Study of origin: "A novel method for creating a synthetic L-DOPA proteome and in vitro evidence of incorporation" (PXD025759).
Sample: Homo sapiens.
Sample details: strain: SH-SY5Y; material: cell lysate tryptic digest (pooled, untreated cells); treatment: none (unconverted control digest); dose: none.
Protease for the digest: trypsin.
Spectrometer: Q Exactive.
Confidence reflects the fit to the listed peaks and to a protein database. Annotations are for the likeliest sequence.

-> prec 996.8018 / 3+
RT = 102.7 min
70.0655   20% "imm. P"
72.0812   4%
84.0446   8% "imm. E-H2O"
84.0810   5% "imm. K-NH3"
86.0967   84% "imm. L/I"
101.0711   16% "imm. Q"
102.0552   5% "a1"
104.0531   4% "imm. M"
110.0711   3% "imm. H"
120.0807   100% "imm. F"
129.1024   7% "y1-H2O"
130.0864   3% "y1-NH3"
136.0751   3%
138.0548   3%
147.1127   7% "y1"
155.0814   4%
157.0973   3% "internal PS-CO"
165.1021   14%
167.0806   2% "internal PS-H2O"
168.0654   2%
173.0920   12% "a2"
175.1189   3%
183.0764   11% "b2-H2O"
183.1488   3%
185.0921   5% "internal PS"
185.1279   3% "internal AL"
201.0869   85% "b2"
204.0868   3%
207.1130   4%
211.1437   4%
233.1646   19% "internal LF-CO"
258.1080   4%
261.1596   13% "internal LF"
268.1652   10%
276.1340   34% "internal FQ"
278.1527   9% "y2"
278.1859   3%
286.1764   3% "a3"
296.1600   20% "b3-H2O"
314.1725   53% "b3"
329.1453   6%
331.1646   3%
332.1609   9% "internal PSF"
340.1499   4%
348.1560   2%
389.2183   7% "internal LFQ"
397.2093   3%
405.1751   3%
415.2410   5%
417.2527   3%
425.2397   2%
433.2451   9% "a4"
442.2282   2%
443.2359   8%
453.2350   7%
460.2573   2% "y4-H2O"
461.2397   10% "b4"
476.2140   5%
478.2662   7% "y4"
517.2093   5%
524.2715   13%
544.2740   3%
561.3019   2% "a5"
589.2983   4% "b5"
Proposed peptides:
1. EALFQPSFLGMESC[+71.0371]GIHETTFNSIMK - moderate, 80%
Observed mass: 2987.384 Da